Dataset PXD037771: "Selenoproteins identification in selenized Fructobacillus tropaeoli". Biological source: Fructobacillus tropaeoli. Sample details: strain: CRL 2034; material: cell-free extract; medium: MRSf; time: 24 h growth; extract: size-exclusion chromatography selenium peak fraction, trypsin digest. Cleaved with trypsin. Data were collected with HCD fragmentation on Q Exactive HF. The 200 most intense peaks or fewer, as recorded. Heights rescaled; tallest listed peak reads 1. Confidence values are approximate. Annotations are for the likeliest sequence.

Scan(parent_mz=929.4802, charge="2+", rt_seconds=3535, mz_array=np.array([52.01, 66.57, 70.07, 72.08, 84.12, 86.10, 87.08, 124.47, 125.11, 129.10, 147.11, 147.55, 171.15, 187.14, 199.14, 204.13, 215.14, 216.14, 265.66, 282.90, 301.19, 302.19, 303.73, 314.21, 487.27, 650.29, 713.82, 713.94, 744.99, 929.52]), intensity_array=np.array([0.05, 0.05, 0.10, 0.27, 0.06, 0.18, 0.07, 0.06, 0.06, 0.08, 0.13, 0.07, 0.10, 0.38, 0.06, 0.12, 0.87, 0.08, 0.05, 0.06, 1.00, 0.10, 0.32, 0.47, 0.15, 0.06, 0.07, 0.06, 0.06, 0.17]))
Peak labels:
70.07 P immonium
72.08 V immonium
86.10 L/I immonium
129.10 y(1)-H2O
147.11 y(1)
171.15 VV-CO internal
187.14 a(2)
199.14 VV internal
204.13 y(2)
215.14 b(2)
216.14 b(2) iso1
301.19 y(3)
302.19 y(3) iso1
314.21 b(3)
487.27 y(4)
Peptide candidates: {"TLVVENNGTVMAAAWPGK": "90%"}
Molecular formula: C82H132N22O25S
Mass error: +0.2 ppm
Share of listed intensity explained: 76%
Taxon: Fructobacillus tropaeoli
Observed mass: 1856.946 Da
Order not fixed by the main ion series: T1-L2, V4-A14